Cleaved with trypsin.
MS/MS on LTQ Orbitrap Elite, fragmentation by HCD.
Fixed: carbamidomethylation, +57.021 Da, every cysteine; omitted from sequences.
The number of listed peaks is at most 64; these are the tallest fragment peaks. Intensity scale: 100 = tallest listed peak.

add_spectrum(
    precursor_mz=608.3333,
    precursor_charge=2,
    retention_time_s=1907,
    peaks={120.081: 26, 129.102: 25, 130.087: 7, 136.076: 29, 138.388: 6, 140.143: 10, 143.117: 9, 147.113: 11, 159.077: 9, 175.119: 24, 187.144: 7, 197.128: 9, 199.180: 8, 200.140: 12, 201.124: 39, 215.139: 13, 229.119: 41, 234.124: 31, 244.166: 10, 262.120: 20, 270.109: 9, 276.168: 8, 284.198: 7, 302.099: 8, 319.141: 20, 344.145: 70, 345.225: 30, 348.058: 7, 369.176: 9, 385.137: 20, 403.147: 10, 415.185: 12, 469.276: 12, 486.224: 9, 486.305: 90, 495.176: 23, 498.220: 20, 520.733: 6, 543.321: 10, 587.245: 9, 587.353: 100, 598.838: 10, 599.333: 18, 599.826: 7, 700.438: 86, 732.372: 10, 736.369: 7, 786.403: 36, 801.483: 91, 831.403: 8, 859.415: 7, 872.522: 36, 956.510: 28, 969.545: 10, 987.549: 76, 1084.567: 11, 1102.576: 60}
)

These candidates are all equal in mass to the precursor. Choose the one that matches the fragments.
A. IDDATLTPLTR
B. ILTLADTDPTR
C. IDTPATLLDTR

A, namely IDDATLTPLTR.

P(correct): 99%
Peak identities: 175.119 [y1], 187.144 [internal TL-CO], 197.128 [internal TL-H2O], 201.124 [a2], 215.139 [internal TL], 229.119 [b2], 276.168 [y2], 302.099 [internal DDA], 344.145 [b3], 403.147 [internal DDAT], 415.185 [b4], 469.276 [y4-NH3], 486.305 [y4], 498.220 [b5-H2O], 587.353 [y5], 599.333 [p-H2O 2+], 599.826 [p-NH3 2+], 700.438 [y6], 801.483 [y7], 872.522 [y8], 969.545 [y9-H2O], 987.549 [y9], 1084.567 [y10-H2O], 1102.576 [y10]